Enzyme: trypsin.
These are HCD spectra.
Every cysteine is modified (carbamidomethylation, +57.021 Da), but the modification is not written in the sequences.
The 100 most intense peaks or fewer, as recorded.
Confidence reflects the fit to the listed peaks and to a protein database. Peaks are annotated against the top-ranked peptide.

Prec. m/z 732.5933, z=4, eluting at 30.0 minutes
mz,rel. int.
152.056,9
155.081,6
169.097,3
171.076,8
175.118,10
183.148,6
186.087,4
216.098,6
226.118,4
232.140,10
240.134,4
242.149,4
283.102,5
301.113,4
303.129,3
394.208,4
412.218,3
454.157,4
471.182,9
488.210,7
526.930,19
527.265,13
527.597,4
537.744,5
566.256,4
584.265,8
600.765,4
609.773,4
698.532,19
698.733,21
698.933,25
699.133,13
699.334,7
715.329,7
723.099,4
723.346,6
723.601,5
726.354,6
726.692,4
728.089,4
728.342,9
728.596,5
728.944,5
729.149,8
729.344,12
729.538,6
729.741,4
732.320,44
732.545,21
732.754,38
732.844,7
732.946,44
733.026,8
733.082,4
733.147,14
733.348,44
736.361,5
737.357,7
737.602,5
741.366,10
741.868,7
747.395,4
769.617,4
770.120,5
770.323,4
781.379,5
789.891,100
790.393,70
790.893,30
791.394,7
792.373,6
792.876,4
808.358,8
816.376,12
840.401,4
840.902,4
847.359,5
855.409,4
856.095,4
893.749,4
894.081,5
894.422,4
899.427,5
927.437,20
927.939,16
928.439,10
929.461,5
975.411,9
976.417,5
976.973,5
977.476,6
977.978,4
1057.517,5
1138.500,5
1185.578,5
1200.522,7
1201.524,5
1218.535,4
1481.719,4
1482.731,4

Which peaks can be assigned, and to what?
175.118 [y(1)], 715.329 [y(6)], 816.376 [y(7)], 929.461 [y(8)], 1057.517 [y(9)], 1185.578 [y(10)], 1481.719 [y(13)], 741.366 [y(13)^2], 789.891 [y(14)^2], 526.930 [y(14)^3], 855.409 [y(15)^2], 927.437 [y(17)^2], 976.973 [y(18)^2], 781.379 [y(21)^3], 216.098 [b(3)], 303.129 [b(4)], 847.359 [b(9)], 975.411 [b(10)], 1218.535 [b(13)], 1200.522 [b(13)-18], 728.089 [prec-18^4], 728.342 [prec-17^4], 155.081 [internal-GP], 169.097 [internal-PA], 186.087 [internal-GQ], 242.149 [internal-QI], 394.208 [internal-PPAQ], 488.210 [internal-PENF], 527.265 [y(14)^3 iso1], 527.597 [y(14)^3 iso2], 728.596 [prec-17^4 iso1], 741.868 [y(13)^2 iso1], 790.393 [y(14)^2 iso1], 790.893 [y(14)^2 iso2], 791.394 [y(14)^2 iso3], 927.939 [y(17)^2 iso1], 928.439 [y(17)^2 iso2], 976.417 [b(10) iso1], 977.476 [y(18)^2 iso1], 977.978 [y(18)^2 iso2], 1201.524 [b(13)-18 iso1], 1482.731 [y(13) iso1]

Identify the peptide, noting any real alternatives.
* SGASGPENFQVGSMPPAQQQITSGQMHR [99%]

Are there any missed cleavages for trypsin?
None.

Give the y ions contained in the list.
y1, y6, y7, y8, y9, y10, y13, y14, y15, y17, y18 and y21.

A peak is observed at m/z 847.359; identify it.
The identity of the m/z 847.359 peak is b(9): the first 9 residues (SGASGPENF), charge 1+.